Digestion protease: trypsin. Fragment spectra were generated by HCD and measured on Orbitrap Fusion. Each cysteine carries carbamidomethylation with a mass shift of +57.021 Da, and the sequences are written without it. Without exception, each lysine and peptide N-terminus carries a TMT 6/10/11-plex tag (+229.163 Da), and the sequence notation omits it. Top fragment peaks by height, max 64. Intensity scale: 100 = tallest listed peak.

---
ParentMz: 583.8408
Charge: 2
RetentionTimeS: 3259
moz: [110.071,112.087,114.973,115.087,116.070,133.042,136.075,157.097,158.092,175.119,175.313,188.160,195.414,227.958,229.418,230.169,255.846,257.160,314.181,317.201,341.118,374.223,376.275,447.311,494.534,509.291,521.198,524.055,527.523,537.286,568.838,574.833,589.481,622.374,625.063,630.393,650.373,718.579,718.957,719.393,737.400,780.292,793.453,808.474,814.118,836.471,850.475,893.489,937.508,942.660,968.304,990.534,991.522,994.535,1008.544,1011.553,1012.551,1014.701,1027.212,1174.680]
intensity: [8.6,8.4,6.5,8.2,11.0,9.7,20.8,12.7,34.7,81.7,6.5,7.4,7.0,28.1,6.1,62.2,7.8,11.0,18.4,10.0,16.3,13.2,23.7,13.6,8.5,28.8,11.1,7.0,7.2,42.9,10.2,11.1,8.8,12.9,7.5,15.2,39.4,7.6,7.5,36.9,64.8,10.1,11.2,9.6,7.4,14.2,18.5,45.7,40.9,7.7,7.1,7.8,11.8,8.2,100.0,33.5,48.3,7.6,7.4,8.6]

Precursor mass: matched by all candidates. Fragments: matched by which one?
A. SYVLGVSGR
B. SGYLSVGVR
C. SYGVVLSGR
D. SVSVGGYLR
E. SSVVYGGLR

B, SGYLSVGVR. Matching the b and y ions to the spectrum gives 3 for A, 11 for B, 5 for C, 3 for D and 3 for E.

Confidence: 99%
Peak identities: immonium R-NH3 = 112.087, immonium Y = 136.075, VG internal = 157.097, y1-NH3 = 158.092, y1 = 175.119, intact tag = 230.169, y2-NH3 = 257.160, y3-NH3 = 314.181, b1 = 317.201, b2 = 374.223, a3 = 509.291, b3 = 537.286, prec-H2O 2+ = 574.833, a4 = 622.374, y6 = 630.393, b4 = 650.373, b5-H2O = 719.393, b5 = 737.400, y7 = 793.453, a6 = 808.474, b6 = 836.471, y8 = 850.475, b7 = 893.489